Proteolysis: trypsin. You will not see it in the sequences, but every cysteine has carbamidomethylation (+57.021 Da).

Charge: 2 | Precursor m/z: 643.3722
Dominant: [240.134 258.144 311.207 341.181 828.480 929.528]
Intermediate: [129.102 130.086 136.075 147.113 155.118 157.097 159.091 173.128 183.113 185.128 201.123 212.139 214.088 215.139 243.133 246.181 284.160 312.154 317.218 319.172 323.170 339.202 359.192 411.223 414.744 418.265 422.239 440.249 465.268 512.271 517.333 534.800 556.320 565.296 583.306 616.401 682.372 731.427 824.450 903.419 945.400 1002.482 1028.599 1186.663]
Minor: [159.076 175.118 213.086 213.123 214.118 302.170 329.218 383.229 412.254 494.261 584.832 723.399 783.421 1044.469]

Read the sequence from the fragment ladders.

From precursor m/z 643.3722 and charge 2+, the neutral mass comes to 1284.730 Da.

y series (read from the C-terminus; start 19.018, water plus a proton):
y1 147.113: +128.095 = K
y2 246.181: +99.068 = V
y3 317.218: +71.037 = A
y4 418.265: +101.047 = T
y5 517.333: +99.068 = V
y6 616.401: +99.068 = V
y7 731.427: +115.026 = D
y8 828.480: +97.053 = P
y9 929.528: +101.048 = T
y10 1028.599: +99.071 = V
y12 1186.663: +158.064 = a gap that fits A + S, or G + T (order open)
Beyond the last y ion, up to the whole peptide (MH+): 99.07 = V

b ladder, starting at 1.007 for a proton, read from the N-terminus:
b 157.097: +156.090 = a gap that fits R, or G + V (order open)
b 258.144: +101.047 = T

The complement of y 1186.663 lies 57.02 from b 157.097: G

Spectrum assigned to VGTVTPDVVTAVK (calc. 1284.729 Da).

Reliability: 99%
Identified fragments: a2 at 129.102; y1-NH3 at 130.086; y1 at 147.113; b2 at 157.097; GT internal at 159.076; TV-CO internal at 173.128; TV-H2O internal at 183.113; TV internal at 201.123; PD internal at 213.086; b3-H2O at 240.134; y2 at 246.181; b3 at 258.144; TVT-H2O internal at 284.160; TVT internal at 302.170; PDV internal at 312.154; y3 at 317.218; b4-H2O at 339.202; GTVT internal at 359.192; PDVV internal at 411.223; y8^2 at 414.744; y4 at 418.265; b5-H2O at 440.249; y9^2 at 465.268; PDVVT internal at 512.271; y5 at 517.333; y11-H2O^2 at 556.320; PDVVTA internal at 583.306; y12-H2O^2 at 584.832; y6 at 616.401; y7 at 731.427; y8 at 828.480; y9 at 929.528; y10 at 1028.599; y12 at 1186.663